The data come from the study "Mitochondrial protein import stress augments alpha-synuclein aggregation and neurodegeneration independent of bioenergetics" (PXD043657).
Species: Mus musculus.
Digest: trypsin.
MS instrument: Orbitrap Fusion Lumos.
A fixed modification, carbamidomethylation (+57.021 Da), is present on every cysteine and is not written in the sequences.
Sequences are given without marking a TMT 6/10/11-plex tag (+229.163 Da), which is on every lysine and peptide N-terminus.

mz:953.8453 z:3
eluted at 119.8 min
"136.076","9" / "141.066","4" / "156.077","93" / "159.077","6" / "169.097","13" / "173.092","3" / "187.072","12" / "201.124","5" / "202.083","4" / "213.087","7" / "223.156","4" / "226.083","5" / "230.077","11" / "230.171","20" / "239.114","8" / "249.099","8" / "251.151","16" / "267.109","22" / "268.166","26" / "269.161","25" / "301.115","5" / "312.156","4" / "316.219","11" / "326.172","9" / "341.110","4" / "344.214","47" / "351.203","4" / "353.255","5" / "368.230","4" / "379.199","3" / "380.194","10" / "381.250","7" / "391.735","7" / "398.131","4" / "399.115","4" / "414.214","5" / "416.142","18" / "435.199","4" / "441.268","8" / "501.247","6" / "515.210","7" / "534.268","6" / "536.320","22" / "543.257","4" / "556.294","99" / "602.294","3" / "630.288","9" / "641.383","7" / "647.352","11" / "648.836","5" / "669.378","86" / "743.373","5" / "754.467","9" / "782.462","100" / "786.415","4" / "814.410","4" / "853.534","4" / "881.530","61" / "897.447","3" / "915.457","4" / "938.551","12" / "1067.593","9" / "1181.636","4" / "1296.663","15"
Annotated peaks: 156.077: y1 | 269.161: y2 | 368.230: y3 | 536.320: y5 | 344.214: b1 | 441.268: b2 | 556.294: b3 | 669.378: b4 | 782.462: b5 | 881.530: b6 | 938.551: b7 | 1067.593: b8 | 1181.636: b9 | 1296.663: b10 | 251.151: y2-H2O | 647.352: y6-H2O | 316.219: a1 | 641.383: a4 | 754.467: a5 | 853.534: a6 | 159.077: GE-CO internal | 169.097: PA internal | 173.092: TA internal | 187.072: GE internal | 201.124: LS internal | 202.083: ND-CO internal | 213.087: PD internal | 230.077: ND internal | 239.114: HE-CO internal | 249.099: HE-H2O internal | 267.109: HE internal | 268.166: PAV internal | 301.115: GEN internal | 326.172: PDI internal | 380.194: LHE internal | 381.250: PAVL internal | 414.214: YLH internal | 416.142: GEND internal | 435.199: HEPA internal | 501.247: SYLH internal | 543.257: YLHE internal | 136.076: immonium Y | 230.171: intact tag
Top hit: NPDILVGENDLTALSYLHEPAVLH (secure, 99%)
Matched intensity: 90% | Bonds covered: 14 of 23 | Measured neutral mass: 2858.514 Da | Specificity: one end was not made by the enzyme